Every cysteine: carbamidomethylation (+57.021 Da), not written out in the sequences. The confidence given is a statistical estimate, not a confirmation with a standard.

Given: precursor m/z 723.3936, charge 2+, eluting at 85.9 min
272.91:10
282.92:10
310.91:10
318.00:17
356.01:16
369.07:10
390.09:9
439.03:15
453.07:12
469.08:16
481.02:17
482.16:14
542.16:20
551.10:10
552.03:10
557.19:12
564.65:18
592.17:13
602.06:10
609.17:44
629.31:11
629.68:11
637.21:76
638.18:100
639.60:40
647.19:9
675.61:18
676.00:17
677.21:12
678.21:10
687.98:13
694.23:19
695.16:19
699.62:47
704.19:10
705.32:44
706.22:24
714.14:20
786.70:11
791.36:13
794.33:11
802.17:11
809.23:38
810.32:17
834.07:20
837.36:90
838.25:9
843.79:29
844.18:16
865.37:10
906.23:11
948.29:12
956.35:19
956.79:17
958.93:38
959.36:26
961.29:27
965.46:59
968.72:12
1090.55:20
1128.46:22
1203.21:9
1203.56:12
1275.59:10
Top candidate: AVFYQISPALLSH (prob. 0.99)
Formula: C69H104N16O18 | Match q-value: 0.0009 | Precursor neutral mass: 1444.773 Da
What each peak is: 318.00 [b3], 356.01 [y3], 453.07 [a4], 469.08 [y4], 481.02 [b4], 564.65 [y10 2+], 592.17 [b5-NH3], 609.17 [b5], 637.21 [y6], 638.18 [y11 2+], 687.98 [y12 2+], 694.23 [a6], 704.19 [b6-H2O], 714.14 [prec-H2O 2+], 791.36 [b7-H2O], 809.23 [b7], 810.32 [b7 isotope], 837.36 [y8], 838.25 [y8 isotope], 906.23 [b8], 959.36 [b9-H2O], 965.46 [y9], 1090.55 [b10], 1128.46 [y10], 1203.56 [b11], 1275.59 [y11]

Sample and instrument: Sample: Rhizobium cf. leguminosarum. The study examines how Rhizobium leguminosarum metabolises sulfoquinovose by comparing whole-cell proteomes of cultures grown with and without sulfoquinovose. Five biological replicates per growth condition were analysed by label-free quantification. Whole-cell lysates in SDS buffer, acetone precipitation, urea/thiourea resuspension, TCEP reduction, chloroacetamide alkylation, overnight trypsin digestion, C18 StageTip cleanup; label-free DDA on LTQ Orbitrap Elite. Recorded for this sample: material: whole cell lysate; treatment: sulfoquinovose. The proteins had been digested by trypsin. For these measurements the instrument was LTQ Orbitrap Elite and fragmentation was done by CID. The fragment scans are low resolution (about ±0.5 m/z).